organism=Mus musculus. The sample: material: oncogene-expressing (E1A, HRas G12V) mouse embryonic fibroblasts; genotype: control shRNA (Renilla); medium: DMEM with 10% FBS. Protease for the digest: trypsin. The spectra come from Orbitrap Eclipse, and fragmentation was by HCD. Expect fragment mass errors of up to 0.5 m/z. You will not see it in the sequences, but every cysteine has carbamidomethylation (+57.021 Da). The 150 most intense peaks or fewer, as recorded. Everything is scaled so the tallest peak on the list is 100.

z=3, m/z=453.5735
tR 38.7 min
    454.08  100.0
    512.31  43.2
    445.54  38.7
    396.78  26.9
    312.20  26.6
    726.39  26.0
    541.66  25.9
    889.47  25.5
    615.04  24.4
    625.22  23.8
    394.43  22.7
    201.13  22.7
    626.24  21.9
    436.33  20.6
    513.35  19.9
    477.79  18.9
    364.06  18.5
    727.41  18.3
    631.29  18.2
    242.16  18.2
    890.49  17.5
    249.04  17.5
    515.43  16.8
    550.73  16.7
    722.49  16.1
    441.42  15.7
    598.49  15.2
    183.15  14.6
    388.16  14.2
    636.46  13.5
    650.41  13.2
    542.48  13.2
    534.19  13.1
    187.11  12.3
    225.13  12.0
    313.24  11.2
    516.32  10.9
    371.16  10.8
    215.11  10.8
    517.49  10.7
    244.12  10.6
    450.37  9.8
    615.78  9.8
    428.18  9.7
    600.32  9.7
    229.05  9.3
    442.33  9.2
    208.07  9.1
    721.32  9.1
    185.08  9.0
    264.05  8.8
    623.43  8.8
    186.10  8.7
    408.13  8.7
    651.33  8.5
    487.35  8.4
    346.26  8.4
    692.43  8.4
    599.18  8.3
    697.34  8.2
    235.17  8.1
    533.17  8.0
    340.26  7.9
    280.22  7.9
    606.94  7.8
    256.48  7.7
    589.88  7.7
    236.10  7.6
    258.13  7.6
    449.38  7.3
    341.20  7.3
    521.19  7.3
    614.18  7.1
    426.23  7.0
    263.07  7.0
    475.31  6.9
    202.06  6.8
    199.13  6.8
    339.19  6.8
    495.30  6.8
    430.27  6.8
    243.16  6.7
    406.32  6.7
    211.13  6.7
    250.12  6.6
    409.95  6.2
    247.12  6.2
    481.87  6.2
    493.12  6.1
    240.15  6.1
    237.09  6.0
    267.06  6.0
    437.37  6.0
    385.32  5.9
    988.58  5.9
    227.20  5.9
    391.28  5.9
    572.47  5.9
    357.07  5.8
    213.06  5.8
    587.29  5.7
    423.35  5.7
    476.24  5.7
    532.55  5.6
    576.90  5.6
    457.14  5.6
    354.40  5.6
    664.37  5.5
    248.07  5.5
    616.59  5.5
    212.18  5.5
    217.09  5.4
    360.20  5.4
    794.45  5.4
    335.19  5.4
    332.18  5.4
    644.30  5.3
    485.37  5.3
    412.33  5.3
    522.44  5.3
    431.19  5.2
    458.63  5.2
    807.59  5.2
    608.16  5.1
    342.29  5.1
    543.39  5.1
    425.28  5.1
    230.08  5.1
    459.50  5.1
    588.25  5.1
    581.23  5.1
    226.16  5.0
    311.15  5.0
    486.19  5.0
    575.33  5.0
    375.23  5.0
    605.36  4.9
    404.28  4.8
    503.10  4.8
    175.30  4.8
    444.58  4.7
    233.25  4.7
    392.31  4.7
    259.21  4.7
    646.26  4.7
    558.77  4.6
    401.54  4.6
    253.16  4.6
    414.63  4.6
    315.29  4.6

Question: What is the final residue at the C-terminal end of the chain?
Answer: R, arginine.

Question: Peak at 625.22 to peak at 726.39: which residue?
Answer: The observed gap, 101.17, agrees with the residue mass of threonine (T), 101.05.

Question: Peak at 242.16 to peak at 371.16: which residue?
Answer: The difference is 129.00, which corresponds to glutamate (E), residue mass 129.04.

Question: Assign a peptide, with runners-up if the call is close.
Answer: LQEVYTLAEHR
Match confidence: almost certain

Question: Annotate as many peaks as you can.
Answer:
512.31 y4+
445.54 y7++
312.20 y2+
726.39 y6+
889.47 y7+
625.22 y5+
513.35 y4+ isotope
364.06 y6++
242.16 b2+
890.49 y7+ isotope
515.43 b9-H2O++
225.13 b2-NH3+
371.16 b3+
623.43 y10++
988.58 y8+

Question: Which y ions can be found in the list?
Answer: y2, y4, y5, y6, y7, y8 and y10.

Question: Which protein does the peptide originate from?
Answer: Importin-8 (Ipo8, Q7TMY7), residues 990 to 1000.